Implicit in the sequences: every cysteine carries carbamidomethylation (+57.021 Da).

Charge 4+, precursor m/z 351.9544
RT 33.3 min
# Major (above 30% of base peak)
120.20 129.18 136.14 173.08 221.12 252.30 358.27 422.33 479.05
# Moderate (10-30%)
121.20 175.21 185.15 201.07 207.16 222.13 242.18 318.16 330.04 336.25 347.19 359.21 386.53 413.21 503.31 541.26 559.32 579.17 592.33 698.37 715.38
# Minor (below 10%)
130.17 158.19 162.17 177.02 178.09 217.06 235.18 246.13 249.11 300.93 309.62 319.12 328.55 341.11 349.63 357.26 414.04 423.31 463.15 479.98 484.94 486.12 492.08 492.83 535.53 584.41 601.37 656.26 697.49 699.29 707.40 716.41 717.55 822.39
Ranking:
1. TFSILKPDATRR - 0.99
Modified residues: none; Calculated mass: 1403.7885 Da; Mass error: -0.0 ppm; Share of listed intensity explained: 45%; Bonds covered: 7 of 11; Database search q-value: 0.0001; Protein match: Nucleoside diphosphate kinase (ndk, A9W4A4); Residues: 6-17; Protein's organism: Methylorubrum extorquens
Fragment ions: 120.20 imm. F; 158.19 y1-NH3; 175.21 y1; 221.12 a2; 249.11 b2; 252.30 y4++; 318.16 b3-H2O; 336.25 b3; 358.27 y6++; 386.53 y10+++; 422.33 y7++; 479.05 y8++; 503.31 y4; 535.53 y9++; 579.17 y10++; 601.37 y5-NH3; 715.38 y6; 716.41 y6 isotope

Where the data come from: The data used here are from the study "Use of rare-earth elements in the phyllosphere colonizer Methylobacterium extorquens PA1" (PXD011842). The sample is from Methylorubrum extorquens PA1. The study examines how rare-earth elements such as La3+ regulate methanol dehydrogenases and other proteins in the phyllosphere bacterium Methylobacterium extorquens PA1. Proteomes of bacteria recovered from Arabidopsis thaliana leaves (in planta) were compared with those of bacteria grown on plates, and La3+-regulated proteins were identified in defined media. Sample details: strain: PA1; material: bacterial cells; setting: in planta (Arabidopsis thaliana phyllosphere). Digestion: trypsin. Note that the data were acquired on Orbitrap Fusion with HCD fragmentation. MS2 resolution: low (0.5 m/z tolerance).